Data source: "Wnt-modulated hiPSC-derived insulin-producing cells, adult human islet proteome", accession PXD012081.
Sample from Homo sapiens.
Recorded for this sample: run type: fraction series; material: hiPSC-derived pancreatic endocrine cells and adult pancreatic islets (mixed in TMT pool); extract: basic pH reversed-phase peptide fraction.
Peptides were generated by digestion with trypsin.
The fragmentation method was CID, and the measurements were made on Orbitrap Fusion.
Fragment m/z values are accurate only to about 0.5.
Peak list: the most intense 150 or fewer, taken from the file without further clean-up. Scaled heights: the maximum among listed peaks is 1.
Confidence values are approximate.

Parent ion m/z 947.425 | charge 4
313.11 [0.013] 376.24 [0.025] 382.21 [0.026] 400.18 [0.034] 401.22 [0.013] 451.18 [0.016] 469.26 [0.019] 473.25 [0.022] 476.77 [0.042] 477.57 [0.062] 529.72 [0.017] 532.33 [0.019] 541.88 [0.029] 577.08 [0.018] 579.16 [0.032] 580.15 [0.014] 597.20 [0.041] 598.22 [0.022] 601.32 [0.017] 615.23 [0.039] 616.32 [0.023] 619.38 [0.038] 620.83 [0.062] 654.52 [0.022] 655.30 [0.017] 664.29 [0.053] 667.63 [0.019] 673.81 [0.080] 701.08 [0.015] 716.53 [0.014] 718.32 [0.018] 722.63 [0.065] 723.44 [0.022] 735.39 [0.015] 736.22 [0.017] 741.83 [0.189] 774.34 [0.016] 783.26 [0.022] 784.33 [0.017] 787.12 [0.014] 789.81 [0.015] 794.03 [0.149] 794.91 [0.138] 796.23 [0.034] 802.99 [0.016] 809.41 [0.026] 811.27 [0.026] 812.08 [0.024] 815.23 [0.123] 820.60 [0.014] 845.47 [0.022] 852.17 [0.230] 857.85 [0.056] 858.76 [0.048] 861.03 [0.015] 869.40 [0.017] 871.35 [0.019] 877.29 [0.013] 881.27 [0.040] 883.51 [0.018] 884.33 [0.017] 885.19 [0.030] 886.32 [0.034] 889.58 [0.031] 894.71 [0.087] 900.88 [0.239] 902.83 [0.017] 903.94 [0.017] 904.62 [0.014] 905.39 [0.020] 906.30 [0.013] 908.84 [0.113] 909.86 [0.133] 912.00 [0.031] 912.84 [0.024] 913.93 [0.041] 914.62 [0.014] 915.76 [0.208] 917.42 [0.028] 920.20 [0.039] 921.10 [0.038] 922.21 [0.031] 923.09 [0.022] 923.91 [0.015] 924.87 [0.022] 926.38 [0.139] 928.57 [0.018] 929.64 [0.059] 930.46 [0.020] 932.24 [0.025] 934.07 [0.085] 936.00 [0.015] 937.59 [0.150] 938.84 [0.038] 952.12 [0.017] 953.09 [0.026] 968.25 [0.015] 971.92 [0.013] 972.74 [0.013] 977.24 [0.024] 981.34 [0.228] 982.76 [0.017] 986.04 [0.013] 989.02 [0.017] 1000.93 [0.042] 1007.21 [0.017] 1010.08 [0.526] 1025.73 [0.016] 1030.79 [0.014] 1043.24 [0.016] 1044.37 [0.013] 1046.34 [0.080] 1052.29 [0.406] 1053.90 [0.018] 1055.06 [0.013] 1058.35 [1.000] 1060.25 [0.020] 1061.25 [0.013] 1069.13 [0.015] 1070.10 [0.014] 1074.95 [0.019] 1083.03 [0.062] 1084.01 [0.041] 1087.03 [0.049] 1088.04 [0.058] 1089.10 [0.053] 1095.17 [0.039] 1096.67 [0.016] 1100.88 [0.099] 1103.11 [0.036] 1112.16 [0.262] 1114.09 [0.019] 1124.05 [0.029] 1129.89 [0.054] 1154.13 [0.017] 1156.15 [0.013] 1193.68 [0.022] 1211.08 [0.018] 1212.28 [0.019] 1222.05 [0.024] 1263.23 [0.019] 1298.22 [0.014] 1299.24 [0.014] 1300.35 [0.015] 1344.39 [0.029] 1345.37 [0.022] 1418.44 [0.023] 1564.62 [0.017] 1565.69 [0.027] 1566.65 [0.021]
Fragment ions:
y1 376.24
b5-NH3 400.18
b7-NH3 615.23
y4 619.38
y20^3+ 741.83
y13^2+ 794.03
y15^2+ 908.84
b18^2+ 913.93
y16^2+ 937.59
y17^2+ 981.34
y19^2+ 1083.03
b22^2+ 1100.88
b15 1565.69
b15 isotope 1566.65
Possible identities:
1. QGSGSSQPMEVQEGYGFGSGDDPYSSAEPHVSGVK[TMT6plex] 90%
Modifications: a TMT 6/10/11-plex tag on K35
Elemental formula: C158[13C]4H241N42[15N]O60S
Calculated monoisotopic mass: 3785.6954 Da
Cleavages seen: 8 of 34
Taxon: Homo sapiens
Stretches of unproven order: Q1-Y15, F17-G18, P23-V31, S32-V34